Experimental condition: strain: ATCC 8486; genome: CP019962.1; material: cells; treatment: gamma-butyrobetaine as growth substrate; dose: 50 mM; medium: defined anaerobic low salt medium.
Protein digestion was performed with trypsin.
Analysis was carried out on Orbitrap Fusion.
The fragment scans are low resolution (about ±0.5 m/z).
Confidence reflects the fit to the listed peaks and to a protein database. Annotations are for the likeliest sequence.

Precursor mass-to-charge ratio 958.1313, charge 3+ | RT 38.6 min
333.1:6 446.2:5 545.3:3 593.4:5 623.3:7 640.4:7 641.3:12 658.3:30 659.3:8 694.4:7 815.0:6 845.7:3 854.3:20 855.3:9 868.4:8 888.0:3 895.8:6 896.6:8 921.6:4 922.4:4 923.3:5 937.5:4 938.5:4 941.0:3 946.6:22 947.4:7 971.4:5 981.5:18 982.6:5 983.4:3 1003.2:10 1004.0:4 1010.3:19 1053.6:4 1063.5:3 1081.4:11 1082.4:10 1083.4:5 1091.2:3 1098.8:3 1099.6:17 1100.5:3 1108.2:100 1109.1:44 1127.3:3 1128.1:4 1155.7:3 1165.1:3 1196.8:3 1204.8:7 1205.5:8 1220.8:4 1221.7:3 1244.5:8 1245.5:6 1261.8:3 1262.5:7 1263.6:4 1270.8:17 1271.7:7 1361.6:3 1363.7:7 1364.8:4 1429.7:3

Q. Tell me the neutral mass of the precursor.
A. 2871.372 Da, obtained as 3 × (m/z − 1.00728).

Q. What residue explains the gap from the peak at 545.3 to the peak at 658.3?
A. The peaks are 113.0 apart, matching leucine or isoleucine (L/I) with residue mass 113.1.

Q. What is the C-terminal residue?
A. Lysine (K).

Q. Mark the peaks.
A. 333.1 y3 +GEK; 446.2 y4 +L; 593.4 y5 +F; 694.4 y6 +T; 854.3 y7 +C(cam); 1081.4 y9 +QV; 1244.5 y10 +Y; 1429.7 y12 +NA; 946.6 y16²⁺; 1003.2 y17²⁺ +I; 1108.2 y19²⁺ +PI; 545.3 b5; 658.3 b6 +I; 868.4 b8 +PI; 981.5 b9 +I; 815.0 b15²⁺; 1010.3 b18²⁺ +YQV; 1270.8 b22²⁺; 1363.7 b24²⁺ +GE; 1063.5 y9-H2O; 641.3 b6-NH3; 659.3 b6+i; 855.3 y7+i; 982.6 b9+i; 1245.5 y10+i

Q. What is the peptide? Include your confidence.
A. ATEENIPIITTEMNAYQVC(cam)TFLGEK
Reliability: confident